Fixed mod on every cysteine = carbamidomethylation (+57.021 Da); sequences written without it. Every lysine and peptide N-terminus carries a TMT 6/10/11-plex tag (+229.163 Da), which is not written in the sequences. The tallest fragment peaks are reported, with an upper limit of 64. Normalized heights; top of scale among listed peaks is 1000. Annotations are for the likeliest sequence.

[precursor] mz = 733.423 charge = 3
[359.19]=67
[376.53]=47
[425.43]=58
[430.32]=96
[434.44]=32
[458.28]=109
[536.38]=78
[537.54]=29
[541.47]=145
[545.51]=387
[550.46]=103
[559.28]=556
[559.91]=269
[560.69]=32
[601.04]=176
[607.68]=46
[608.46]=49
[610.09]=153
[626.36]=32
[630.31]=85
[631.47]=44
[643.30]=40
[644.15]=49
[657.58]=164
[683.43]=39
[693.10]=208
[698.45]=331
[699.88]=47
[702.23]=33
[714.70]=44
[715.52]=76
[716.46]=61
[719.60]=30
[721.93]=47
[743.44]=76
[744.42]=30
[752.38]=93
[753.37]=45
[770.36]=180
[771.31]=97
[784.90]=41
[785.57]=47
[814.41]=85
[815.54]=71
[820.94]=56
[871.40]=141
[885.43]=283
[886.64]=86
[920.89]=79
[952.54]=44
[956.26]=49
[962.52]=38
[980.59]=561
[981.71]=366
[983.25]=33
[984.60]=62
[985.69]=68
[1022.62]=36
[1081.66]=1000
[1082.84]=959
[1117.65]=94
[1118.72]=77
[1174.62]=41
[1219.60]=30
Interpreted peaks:
559.28: y5
630.31: y6 +A
743.44: y7 +L
814.41: y8 +A
984.60: y10 +VA
1081.66: y11 +P
541.47: y11(2+)
610.09: y12(2+) +H
871.40: y18(2+)
458.28: b2 +EV
626.36: b4 +PA
683.43: b5 +G
770.36: b6 +S
980.59: b8 +PL
1117.65: b9 +H
693.10: b12(2+) +PVA
784.90: b14(2+) +AL
956.26: b18(2+)
601.04: y12-H2O(2+)
752.38: b6-H2O
962.52: b8-H2O
550.46: b9-H2O(2+)
952.54: a8
430.32: y4 or a2
657.58: b11(2+) or y13-H2O(2+)
885.43: y9 or b16(2+)
631.47: y6 M+1
744.42: y7 M+1
753.37: b6-H2O M+1
771.31: b6 M+1
981.71: b8 M+1
1118.72: b9 M+1
Peptide candidates: {"EVPAGSPLHPVAALAEAAIR": "almost certain, 99%"}
Chemical formula: C96[13C]4H165N26[15N]O28 | Matched intensity: 61% | Backbone bonds with an ion: 12 of 19 | From protein: cysteine desulfurase (PAPYR_904, A0ABQ8UT33) | Location: 536-555 | Organism: Paratrimastix pyriformis | Measured neutral mass: 2197.247 Da

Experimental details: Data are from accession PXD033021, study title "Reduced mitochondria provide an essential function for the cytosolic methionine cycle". The sample was prepared from Paratrimastix pyriformis. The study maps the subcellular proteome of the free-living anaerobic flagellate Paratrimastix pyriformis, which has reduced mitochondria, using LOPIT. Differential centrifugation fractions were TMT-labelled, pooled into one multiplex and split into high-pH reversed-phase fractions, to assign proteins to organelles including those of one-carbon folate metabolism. Sample details: material: cells; tmt channels: differential centrifugation subcellular fractions (LOPIT). Protein digestion was performed with trypsin. Mass spectrometer: Orbitrap Fusion. Fragmentation method: CID. Low-resolution MS/MS; allow 0.5 m/z on fragment masses.